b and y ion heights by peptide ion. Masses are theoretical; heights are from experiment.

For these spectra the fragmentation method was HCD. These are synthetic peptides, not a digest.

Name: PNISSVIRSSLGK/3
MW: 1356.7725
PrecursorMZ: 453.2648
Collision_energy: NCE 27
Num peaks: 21
147.11 90 y1
204.13 110 y2
212.10 470 b2
317.22 10 y3
325.19 100 b3
380.74 30 y7²⁺
430.27 30 y8²⁺
434.26 10 b8²⁺
473.79 190 y9²⁺
491.28 20 y5
517.30 759 y10²⁺
521.29 40 b10²⁺
573.85 789 y11²⁺
598.32 20 b6
606.34 20 b12²⁺
630.87 999 y12²⁺
647.38 40 y6
760.47 70 y7
859.54 30 y8
946.57 60 y9
1033.60 200 y10

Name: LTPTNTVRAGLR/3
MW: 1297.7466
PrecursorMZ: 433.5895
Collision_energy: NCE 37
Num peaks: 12
175.12 430 y1
215.14 150 b2
288.20 10 y2
336.22 40 y6²⁺
345.22 50 y3
386.74 50 y7²⁺
416.26 140 y4
443.76 280 y8²⁺
477.77 10 b9²⁺
494.29 899 y9²⁺
542.81 999 y10²⁺
593.34 50 y11²⁺

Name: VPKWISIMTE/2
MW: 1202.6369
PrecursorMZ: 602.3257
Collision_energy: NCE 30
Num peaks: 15
148.06 310 y1
197.13 70 b2
249.11 999 y2
325.22 50 b3
380.15 180 y3
511.30 70 b4
528.80 30 b9²⁺
552.79 120 y9²⁺
580.26 20 y5
624.39 140 b5
824.50 270 b7
955.54 310 b8
1007.52 40 y8
1056.59 40 b9
1104.58 50 y9

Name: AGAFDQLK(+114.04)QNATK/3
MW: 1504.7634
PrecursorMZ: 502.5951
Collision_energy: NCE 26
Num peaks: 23
129.07 270 b2
147.11 90 y1
200.10 140 b3
248.16 70 y2
319.20 30 y3
402.22 180 y6²⁺
433.24 140 y4
458.76 90 y7²⁺
473.24 30 b8²⁺
522.79 60 y8²⁺
561.30 310 y5
580.31 310 y9²⁺
590.26 50 b6
653.84 589 y10²⁺
680.34 50 b12²⁺
689.36 619 y11²⁺
703.34 80 b7
717.87 999 y12²⁺
803.44 260 y6
916.52 110 y7
945.48 30 b8
1044.58 30 y8
1159.61 30 y9

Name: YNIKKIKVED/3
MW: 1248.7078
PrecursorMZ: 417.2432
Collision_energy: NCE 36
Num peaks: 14
134.04 999 y1
263.09 159 y2
278.11 715 b2
362.16 136 y3
391.20 57 b3
430.27 329 y7²⁺
486.81 204 y8²⁺
490.25 818 y4
543.83 170 y9²⁺
603.33 431 y5
647.39 45 b5
731.43 636 y6
760.47 45 b6
859.52 488 y7

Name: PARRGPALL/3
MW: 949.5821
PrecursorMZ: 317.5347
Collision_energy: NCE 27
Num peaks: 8
132.10 220 y1
245.19 10 y2
269.66 20 b5²⁺
318.19 40 b6²⁺
353.71 999 b7²⁺
410.25 480 b8²⁺
427.27 20 y8²⁺
706.41 30 b7

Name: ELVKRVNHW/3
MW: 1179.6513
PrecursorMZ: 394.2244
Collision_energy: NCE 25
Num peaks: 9
205.10 450 y1
243.13 67 b2
342.16 33 y2
356.19 150 y5²⁺
420.24 500 y6²⁺
456.20 17 y3
469.77 999 y7²⁺
488.79 616 b8²⁺
526.31 183 y8²⁺

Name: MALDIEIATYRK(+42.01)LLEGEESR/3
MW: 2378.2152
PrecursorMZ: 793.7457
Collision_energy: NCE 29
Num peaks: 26
175.12 50 y1
203.08 599 b2
262.15 110 y2
316.17 140 b3
391.19 40 y3
431.20 330 b4
520.24 20 y4
544.28 50 b5
577.26 160 y5
629.84 40 y10²⁺
673.32 60 b6
706.30 100 y6
711.37 80 y11²⁺
724.38 30 b12²⁺
761.90 230 y12²⁺
786.41 20 b7
797.42 569 y13²⁺
819.38 120 y7
853.96 569 y14²⁺
918.48 999 y15²⁺
932.47 20 y8
975.02 579 y16²⁺
1032.53 799 y17²⁺
1089.08 619 y18²⁺
1102.57 30 y9
1124.59 270 y19²⁺